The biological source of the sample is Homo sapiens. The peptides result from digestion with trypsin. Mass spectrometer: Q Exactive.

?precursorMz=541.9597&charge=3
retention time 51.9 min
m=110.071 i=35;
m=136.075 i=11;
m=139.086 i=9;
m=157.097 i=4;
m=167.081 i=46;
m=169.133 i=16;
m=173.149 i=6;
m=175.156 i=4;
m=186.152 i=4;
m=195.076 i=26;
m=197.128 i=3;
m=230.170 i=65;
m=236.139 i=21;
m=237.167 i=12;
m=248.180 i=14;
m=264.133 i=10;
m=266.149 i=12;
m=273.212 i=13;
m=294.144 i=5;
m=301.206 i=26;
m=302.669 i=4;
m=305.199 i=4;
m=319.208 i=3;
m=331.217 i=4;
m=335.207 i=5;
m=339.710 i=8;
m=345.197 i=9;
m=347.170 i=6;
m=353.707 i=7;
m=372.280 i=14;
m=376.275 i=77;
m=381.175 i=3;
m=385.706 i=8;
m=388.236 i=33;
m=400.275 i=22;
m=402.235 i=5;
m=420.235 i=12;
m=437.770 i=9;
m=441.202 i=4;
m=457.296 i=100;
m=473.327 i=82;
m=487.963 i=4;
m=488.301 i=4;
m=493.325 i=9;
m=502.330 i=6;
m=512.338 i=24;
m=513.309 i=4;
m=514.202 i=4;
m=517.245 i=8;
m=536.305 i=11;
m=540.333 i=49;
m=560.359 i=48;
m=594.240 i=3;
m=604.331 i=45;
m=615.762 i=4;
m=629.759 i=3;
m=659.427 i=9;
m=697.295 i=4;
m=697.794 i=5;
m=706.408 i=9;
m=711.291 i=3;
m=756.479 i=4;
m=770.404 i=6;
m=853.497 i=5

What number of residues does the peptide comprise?
11 amino acid residues.

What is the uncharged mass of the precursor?
The value is 1622.857 Da, the product of (m/z − 1.00728) and 3.

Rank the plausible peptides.
(+229.16)-AVGM(+15.99)PS(+79.97)PVSPK(+229.16) (near certain)

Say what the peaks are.
mz,ion
157.097,int. VG
169.133,int. PV-CO
197.128,int. PV
230.170,intact tag
237.167,y2(2+)
273.212,a1
301.206,b1
372.280,a2
376.275,y1
400.275,b2
457.296,b3
473.327,y2
540.333,b4-CH4SO
560.359,y3
604.331,b4
659.427,y4
756.479,y5
770.404,b6-H3PO4

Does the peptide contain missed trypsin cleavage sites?
It has none.

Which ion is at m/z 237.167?
Ion y2(2+) is the peak at m/z 237.167: the last 2 residues (PK), charge 2+.

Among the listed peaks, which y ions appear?
y1, y2, y3, y4 and y5.

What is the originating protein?
AF4/FMR2 family member 4 (AFF4, Q9UHB7), residues 1050 to 1060.